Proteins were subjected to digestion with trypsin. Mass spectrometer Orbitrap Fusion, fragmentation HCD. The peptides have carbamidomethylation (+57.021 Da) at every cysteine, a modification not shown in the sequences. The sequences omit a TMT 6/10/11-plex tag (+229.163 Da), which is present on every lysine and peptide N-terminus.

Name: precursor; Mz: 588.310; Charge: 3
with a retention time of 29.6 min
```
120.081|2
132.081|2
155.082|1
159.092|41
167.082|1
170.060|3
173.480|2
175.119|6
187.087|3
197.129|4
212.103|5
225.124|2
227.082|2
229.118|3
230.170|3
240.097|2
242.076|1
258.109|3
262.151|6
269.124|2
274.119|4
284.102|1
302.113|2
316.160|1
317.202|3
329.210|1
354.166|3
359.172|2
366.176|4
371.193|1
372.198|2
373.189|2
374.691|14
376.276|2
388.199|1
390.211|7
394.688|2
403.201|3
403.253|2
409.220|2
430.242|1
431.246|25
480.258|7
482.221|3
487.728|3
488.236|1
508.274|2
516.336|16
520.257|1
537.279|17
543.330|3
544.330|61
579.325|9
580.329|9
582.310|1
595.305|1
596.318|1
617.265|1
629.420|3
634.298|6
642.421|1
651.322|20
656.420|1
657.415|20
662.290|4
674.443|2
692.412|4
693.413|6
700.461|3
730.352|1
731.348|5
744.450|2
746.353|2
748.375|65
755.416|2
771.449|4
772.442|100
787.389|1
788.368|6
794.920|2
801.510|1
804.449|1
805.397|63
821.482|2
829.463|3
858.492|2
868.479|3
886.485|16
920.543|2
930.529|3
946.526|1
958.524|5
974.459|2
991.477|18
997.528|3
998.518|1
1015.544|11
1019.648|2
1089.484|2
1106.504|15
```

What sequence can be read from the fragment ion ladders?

The uncharged mass of the precursor at m/z 588.310 (3+) is 1761.908 Da.

y ladder as read from the C-terminus, with water plus a proton (19.018) as the base:
y1 175.119: +156.101 = R
y2 262.151: +87.032 = S
y3 390.211: +128.060 = Q
y4 537.279: +147.068 = F
y5 651.322: +114.043 = N
y6 748.375: +97.053 = P
y7 805.397: +57.022 = G
y8 991.477: +186.080 = W
y9 1106.504: +115.027 = D
Gap from the last y ion to MH+: 656.41 = a stretch that the mass alone does not identify

From the N-terminus, the b series, with one proton (1.007) as its origin:
b1 317.202: +316.195 = S with the terminal +229.16
b2 431.246: +114.044 = N
b3 544.330: +113.084 = L/I
b4 657.415: +113.085 = L/I
b5 772.442: +115.027 = D
b6 958.524: +186.082 = W
b7 1015.544: +57.020 = G

The matched sequence, SNLLDWGPNFQSR, has a theoretical mass of 1761.900 Da. These steps cannot tell L from I.

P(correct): 99%
Identified fragments:
120.08  immonium F
155.08  internal GP
159.09  immonium W
175.12  y1
212.10  internal PN
229.12  internal LD
230.17  whole tag
262.15  y2
269.12  internal GPN
274.12  internal DW-CO
302.11  internal DW
317.20  b1
359.17  internal PNF
366.18  y6-NH3(2+)
372.20  y3-H2O
374.69  y6(2+)
390.21  y3
394.69  y7-NH3(2+)
403.20  y7(2+)
403.25  a2
431.25  b2
487.73  y8-NH3(2+)
516.34  a3
520.26  y4-NH3
537.28  y4
544.33  b3
582.31  prec-H2O(3+)
629.42  a4
634.30  y5-NH3
651.32  y5
657.42  b4
731.35  y6-NH3
744.45  a5
748.38  y6
755.42  b5-NH3
772.44  b5
787.39  y7-H2O
788.37  y7-NH3
805.40  y7
930.53  a6
958.52  b6
974.46  y8-NH3
991.48  y8
997.53  b7-H2O
998.52  b7-NH3
1015.54  b7
1089.48  y9-NH3
1106.50  y9